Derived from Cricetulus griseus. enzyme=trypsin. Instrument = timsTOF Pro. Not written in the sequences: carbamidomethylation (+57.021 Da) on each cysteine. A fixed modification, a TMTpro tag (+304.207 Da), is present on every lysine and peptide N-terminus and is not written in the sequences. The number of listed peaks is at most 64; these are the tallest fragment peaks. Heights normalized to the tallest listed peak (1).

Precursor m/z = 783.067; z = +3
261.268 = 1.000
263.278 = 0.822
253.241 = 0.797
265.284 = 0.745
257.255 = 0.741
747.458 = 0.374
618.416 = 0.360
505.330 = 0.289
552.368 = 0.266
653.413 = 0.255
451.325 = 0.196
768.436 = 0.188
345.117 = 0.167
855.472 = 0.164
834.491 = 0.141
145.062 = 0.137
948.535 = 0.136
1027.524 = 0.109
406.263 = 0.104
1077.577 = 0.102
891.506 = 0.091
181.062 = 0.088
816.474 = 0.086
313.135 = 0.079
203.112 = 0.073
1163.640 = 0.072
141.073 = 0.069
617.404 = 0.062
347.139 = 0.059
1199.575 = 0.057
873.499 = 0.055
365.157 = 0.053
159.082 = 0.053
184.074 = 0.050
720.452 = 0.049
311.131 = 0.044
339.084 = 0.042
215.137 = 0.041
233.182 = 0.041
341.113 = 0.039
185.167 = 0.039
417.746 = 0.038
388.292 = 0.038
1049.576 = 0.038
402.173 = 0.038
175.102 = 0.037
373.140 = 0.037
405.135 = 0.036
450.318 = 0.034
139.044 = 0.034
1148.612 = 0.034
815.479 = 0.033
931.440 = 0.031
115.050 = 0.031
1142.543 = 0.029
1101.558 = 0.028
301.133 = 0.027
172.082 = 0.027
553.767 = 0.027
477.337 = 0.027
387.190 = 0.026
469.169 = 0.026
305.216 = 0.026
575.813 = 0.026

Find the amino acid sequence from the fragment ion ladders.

With m/z 783.067 and charge 3+, the precursor has a neutral mass of 2346.179 Da.

y-ion ladder, read starting at the C-terminus, from H2O plus a proton (19.018):
y1 451.325: +432.307 = K(+304.21)
y2 552.368: +101.043 = T
y3 653.413: +101.045 = T
y4 768.436: +115.023 = D
y5 855.472: +87.036 = S
y7 1027.524: +172.052 = maybe D + G; order not shown
y8 1142.543: +115.019 = D
y9 1199.575: +57.032 = G
Subtract the last y ion from the whole peptide (MH+): 1147.61 = residues left unassigned

b series from the N-terminal end, starting value H+ (1.007):
b1 406.263: +405.256 = T with the terminal +304.21
b2 505.330: +99.067 = V
b3 618.416: +113.086 = L/I
b4 747.458: +129.042 = E
b5 834.491: +87.033 = S
b6 891.506: +57.015 = G
b7 948.535: +57.029 = G
b8 1077.577: +129.042 = E
b9 1148.612: +71.035 = A

Partial sequence: TVLESGGEAGD{172.052}SDTTK. Any L could be I.

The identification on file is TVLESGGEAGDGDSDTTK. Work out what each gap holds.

172.052: GD, 172.048 by calculation
Its calculated mass is 2346.168 Da, and the precursor gives 2346.179.

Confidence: very high
Peaks accounted for:
* 747.458 = b4
* 618.416 = b3
* 505.330 = b2
* 552.368 = y2
* 653.413 = y3
* 451.325 = y1
* 768.436 = y4
* 855.472 = y5
* 834.491 = b5
* 948.535 = b7
* 1027.524 = y7
* 406.263 = b1
* 1077.577 = b8
* 891.506 = b6
* 816.474 = b5-H2O
* 1199.575 = y9
* 873.499 = b6-H2O
* 1049.576 = a8
* 1148.612 = b9
* 1142.543 = y8
* 477.337 = a2
* 387.190 = internal-LESG
* 305.216 = tag ion